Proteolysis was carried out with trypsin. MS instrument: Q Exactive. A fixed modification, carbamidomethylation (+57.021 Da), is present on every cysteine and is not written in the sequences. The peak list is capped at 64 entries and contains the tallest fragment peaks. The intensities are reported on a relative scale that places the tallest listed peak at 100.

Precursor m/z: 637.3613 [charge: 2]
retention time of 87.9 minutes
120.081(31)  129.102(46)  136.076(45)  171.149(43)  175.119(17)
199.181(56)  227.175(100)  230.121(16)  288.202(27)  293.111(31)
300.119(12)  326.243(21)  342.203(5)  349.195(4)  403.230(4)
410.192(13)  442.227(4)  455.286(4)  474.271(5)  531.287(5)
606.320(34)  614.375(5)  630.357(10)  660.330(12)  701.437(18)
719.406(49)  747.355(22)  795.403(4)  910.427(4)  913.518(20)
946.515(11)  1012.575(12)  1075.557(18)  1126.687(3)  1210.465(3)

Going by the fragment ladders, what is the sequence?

With m/z 637.3613 and charge 2+, the precursor has a neutral mass of 1272.708 Da.

Starting from water plus a proton (19.018), the y series reads from the C-terminus:
y1 175.119: +156.101 = R
y? 606.320: +431.201 = a gap (residues unknown)
y? 719.406: +113.086 = L/I
y? 946.515: +227.109 = a gap consistent with L/I + N, or Q + V
y? 1075.557: +129.042 = E
Subtract the last y ion from the whole peptide (MH+): 198.16 = a gap (residues unknown)

Here is the b series, read from the N-terminus and starting from a proton (1.007):
b? 442.227: +441.220 = a gap (residues unknown)
b? 1012.575: +570.348 = a gap (residues unknown)
From the last b ion to the whole peptide (MH+, less water): 243.13 = a gap consistent with D + K, or R + S

The complement of y 946.515 lies 114.02 from b 442.227: N
The complement of y 719.406 lies 113.09 from b 442.227: L/I
The complement of y 606.320 lies 344.17 from b 1012.575: a gap (residues unknown)
The complement of y 175.119 lies 87.03 from b 1012.575: S

Reading, N- to C-terminus: <198.16>ENLL<344.17>SR (unresolved stretches are given as masses). Each L may be isoleucine.

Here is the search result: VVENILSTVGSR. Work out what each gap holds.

198.16 = VV (calculated 198.137)
344.17 = STVG (calculated 344.170)
Peptide mass: 1272.704 Da (calculated).

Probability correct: 0.99
What each peak is: 719.406 y7; 171.149 a2; 606.320 y6; 1075.557 y10; 175.119 y1; 1012.575 b10; 946.515 y9; 442.227 b4